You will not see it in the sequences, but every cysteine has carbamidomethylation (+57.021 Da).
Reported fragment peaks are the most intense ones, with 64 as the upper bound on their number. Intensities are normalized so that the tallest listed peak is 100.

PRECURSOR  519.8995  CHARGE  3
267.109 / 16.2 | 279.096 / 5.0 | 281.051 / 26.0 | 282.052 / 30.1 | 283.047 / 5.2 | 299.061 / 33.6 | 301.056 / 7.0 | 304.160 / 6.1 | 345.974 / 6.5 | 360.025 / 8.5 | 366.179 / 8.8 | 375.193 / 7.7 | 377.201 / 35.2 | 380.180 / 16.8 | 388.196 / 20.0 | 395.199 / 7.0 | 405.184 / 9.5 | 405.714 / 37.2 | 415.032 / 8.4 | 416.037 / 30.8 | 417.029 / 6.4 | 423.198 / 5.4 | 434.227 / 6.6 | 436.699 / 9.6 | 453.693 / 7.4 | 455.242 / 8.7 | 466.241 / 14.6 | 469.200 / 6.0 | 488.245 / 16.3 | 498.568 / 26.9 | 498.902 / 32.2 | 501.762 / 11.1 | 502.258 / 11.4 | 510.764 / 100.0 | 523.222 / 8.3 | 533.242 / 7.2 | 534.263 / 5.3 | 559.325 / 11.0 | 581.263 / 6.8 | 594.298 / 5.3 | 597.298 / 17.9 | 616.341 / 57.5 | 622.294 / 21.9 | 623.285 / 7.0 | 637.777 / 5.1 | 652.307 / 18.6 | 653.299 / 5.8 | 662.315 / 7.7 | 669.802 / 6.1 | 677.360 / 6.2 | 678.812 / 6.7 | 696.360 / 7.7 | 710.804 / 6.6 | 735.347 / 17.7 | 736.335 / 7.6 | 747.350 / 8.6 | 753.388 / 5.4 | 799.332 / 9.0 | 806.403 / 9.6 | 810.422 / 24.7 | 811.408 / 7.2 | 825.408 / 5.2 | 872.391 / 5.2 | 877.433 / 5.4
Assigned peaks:
466.241 y4
581.263 y5
652.307 y6
799.332 y7
710.804 y13++
267.109 b2
523.222 b5
622.294 b6
380.180 b7++
453.693 b8++
872.391 y8-CH4SO
637.777 y12-NH3++
678.812 y13-CH4SO++
594.298 a6
498.568 parent-CH4SO+++
498.902 parent-CH4SO+++ 13C
Peptide: HEQGAVHM(+15.99)ADGYAR - highly likely, 90%
Mods: oxidation on M8 | Elemental formula: C64H96N22O22S | Mass error: -1.5 ppm | Bonds covered: 8 of 13 | Measured neutral mass: 1556.677 Da | Residues whose order the peaks leave open: Q3-A5, G11-R14

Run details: Cleaved with trypsin. Which instrument and fragmentation? Orbitrap Exploris 480 and HCD.